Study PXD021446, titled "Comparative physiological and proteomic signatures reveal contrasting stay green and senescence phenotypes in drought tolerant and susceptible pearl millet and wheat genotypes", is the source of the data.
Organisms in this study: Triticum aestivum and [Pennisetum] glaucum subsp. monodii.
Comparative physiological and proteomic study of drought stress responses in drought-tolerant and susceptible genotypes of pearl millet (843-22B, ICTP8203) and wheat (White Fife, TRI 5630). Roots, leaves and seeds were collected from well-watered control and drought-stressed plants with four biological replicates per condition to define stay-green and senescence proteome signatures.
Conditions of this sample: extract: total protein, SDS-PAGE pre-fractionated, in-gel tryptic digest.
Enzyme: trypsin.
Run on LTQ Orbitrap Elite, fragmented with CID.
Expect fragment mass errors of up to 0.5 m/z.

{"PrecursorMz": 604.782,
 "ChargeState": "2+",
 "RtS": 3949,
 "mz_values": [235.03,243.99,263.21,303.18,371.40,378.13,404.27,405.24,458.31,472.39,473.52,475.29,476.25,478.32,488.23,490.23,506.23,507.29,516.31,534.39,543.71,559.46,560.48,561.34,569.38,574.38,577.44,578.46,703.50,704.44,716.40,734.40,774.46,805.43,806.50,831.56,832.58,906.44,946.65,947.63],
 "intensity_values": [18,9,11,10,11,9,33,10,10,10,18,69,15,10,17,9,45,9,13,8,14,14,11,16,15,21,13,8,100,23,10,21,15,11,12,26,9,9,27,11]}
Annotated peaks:
303.18  y2
404.27  y3
475.29  y4
703.50  y6
774.46  y7
831.56  y8
946.65  y9
263.21  b2
378.13  b3
506.23  b5
734.40  b7
805.43  b8
906.44  b9
458.31  y4-NH3
488.23  b5-H2O
716.40  b7-H2O
478.32  a5
405.24  y3 iso1
476.25  y4 iso1
507.29  b5 iso1
704.44  y6 iso1
832.58  y8 iso1
947.63  y9 iso1
Sequence: DFDGAVEATQR
Certainty: 98%
Chemical formula: C50H77N15O20
Calculated monoisotopic mass: 1207.5469 Da
Order not fixed by the main ion series: D1-F2, V6-E7, Q10-R11